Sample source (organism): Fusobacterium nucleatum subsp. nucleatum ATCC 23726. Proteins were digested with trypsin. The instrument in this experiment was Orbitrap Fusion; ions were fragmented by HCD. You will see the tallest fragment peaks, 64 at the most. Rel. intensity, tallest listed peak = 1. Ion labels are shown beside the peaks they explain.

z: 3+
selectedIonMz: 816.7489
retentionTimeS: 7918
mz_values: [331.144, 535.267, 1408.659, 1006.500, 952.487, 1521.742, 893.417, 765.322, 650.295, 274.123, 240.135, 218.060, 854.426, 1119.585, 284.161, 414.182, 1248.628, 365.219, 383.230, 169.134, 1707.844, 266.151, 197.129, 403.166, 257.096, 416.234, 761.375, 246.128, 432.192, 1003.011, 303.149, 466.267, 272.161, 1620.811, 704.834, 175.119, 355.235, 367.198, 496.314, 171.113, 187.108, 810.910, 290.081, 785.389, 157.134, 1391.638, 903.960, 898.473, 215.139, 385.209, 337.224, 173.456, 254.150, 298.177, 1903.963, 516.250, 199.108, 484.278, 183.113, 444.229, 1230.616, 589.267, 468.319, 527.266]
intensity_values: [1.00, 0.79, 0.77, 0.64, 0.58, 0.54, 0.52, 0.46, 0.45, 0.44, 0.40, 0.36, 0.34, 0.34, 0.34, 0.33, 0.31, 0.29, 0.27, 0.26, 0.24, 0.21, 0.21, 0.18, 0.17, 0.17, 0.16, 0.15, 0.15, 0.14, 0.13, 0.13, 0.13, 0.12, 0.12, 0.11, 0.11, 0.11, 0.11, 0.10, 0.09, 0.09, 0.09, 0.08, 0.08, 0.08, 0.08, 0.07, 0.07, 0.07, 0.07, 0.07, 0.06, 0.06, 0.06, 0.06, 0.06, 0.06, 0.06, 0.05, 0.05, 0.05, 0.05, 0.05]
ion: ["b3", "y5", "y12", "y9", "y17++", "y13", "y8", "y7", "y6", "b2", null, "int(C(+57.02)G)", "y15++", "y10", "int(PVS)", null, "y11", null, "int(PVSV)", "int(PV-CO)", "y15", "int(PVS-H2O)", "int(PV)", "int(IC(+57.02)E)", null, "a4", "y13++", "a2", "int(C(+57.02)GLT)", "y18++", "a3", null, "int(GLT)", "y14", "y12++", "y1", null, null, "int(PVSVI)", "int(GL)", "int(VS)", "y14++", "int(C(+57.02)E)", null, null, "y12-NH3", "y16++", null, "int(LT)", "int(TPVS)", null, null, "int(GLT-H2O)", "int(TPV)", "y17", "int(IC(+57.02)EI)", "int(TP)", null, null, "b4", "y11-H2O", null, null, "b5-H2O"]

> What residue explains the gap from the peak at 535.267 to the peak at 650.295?
Spacing 115.028 -> aspartate (D), residue mass 115.027.

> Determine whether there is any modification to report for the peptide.
Yes (carbamidomethylation on C2 and carbamidomethylation on C11).

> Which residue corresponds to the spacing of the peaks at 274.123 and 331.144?
Spacing 57.021 -> glycine (G), residue mass 57.021.

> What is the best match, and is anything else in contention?
IC(+57.02)GLTPVSVIC(+57.02)EILKDDGTMAR [almost certain, 99%]

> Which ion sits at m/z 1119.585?
m/z: 1119.585 | Ion: y10 | Description: the last 10 residues (ILKDDGTMAR), charge 1+